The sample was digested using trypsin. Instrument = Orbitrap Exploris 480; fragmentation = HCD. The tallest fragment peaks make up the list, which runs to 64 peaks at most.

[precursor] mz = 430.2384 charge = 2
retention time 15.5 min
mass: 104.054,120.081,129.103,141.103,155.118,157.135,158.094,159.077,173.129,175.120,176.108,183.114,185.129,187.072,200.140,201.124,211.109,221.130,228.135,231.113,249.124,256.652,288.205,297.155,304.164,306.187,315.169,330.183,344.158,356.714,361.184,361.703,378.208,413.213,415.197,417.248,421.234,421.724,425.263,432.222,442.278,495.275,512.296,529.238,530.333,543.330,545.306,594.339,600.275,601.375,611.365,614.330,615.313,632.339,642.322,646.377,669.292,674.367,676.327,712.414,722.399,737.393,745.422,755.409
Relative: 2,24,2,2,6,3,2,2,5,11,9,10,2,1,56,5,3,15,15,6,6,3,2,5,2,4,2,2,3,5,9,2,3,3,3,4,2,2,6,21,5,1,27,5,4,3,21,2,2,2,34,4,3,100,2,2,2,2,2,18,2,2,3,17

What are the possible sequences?
  NLSLAGER (0.99)

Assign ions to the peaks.
m/z 157.14: int LA-CO
m/z 158.09: y1-NH3
m/z 159.08: int GE-CO
m/z 173.13: int LS-CO
m/z 175.12: y1
m/z 183.11: int LS-H2O
m/z 185.13: int LA
m/z 187.07: int GE
m/z 200.14: a2
m/z 201.12: int LS
m/z 211.11: b2-NH3
m/z 228.14: b2
m/z 297.16: b3-H2O
m/z 304.16: y2
m/z 315.17: b3
m/z 344.16: y3-NH3
m/z 361.18: y3
m/z 415.20: y4-NH3
m/z 421.23: parent-H2O²⁺
m/z 421.72: parent-NH3²⁺
m/z 432.22: y4
m/z 545.31: y5
m/z 614.33: y6-H2O
m/z 615.31: y6-NH3
m/z 632.34: y6
m/z 745.42: y7
Likely co-fragmented peptide: RAGEDASALIER (3+), giving y3 417.25, b5 529.24, y4 530.33, b6 600.28